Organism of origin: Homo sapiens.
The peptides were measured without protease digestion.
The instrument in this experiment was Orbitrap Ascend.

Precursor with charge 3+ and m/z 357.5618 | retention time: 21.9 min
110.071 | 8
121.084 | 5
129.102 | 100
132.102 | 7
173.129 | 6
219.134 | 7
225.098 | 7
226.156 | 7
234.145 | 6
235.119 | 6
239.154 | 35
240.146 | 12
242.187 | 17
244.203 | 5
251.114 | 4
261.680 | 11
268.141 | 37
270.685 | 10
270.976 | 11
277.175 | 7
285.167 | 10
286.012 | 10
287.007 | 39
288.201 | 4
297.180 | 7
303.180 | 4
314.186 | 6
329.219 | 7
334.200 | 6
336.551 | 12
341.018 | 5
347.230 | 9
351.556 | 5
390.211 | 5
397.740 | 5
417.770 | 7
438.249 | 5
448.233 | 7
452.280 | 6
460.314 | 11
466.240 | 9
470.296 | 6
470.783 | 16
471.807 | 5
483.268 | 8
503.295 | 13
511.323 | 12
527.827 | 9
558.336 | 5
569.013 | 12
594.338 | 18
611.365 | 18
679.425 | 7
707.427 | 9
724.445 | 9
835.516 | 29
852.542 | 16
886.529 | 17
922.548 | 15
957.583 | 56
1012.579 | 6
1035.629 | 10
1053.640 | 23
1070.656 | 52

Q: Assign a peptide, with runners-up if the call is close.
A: QRPTKLKSL [0.99]

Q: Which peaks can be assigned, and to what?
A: y1 (132.10) | y2 (219.13) | y3 (347.23) | y4 (460.31) | y8++ (471.81) | b2 (285.17) | b4 (483.27) | b5 (611.37) | b6 (724.45) | b7 (852.54) | b8++ (470.30) | y3-H2O (329.22) | b2-NH3 (268.14) | b4-NH3 (466.24) | b5-NH3 (594.34) | b5-H2O++ (297.18) | b6-NH3 (707.43) | b7-NH3 (835.52) | b7-H2O++ (417.77) | b8-NH3 (922.55) | p-H2O+++ (351.56)